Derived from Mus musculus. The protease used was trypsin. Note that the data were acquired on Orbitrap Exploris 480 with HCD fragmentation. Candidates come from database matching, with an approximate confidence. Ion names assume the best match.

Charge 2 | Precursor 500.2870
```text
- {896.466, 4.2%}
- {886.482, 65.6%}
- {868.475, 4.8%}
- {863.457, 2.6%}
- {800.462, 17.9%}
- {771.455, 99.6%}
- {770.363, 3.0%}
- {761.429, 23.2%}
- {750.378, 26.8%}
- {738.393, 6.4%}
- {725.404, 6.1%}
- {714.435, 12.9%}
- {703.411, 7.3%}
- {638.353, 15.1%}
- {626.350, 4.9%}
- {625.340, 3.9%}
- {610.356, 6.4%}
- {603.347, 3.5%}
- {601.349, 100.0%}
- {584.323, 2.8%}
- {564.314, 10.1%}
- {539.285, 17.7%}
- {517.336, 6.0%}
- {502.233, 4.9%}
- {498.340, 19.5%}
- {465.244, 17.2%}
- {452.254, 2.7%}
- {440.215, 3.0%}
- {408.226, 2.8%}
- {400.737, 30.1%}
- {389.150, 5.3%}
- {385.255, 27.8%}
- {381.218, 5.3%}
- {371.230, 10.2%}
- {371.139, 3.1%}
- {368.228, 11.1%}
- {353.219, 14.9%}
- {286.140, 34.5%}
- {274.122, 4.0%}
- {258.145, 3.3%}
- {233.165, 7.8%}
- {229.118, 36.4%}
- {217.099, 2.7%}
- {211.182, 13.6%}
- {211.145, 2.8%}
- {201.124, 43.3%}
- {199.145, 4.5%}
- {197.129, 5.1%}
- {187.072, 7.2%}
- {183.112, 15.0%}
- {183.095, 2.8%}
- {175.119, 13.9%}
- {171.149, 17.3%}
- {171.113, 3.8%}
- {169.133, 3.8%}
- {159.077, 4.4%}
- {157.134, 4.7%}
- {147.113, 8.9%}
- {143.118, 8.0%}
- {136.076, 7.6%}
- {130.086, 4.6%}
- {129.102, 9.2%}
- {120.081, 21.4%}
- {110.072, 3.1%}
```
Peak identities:
ion	m/z
internal GL-CO	143.12
internal GL	171.11
y(1)	175.12
a(2)	201.12
internal IP	211.15
internal LC	217.10
b(2)	229.12
a(3)	258.15
internal GLC	274.12
b(3)	286.14
y(3)-NH3	368.23
b(4)-H2O	381.22
y(3)	385.26
internal DGLC	389.15
y(4)	498.34
b(5)	502.23
y(5)-NH3	584.32
y(5)	601.35
y(6)	714.44
y(7)	771.46
y(8)-H2O	868.48
y(8)	886.48
Proposed peptide: LDGLCIPLR
P(correct): 99%
Chemical formula: C44H78N12O12S; Calculated mass: 998.5583 Da; Error: +1.2 ppm; Bonds covered: 7 of 8; Source protein: Prolow-density lipoprotein receptor-related protein 1 (Lrp1, Q91ZX7); Order not shown by the fragments: P7-L8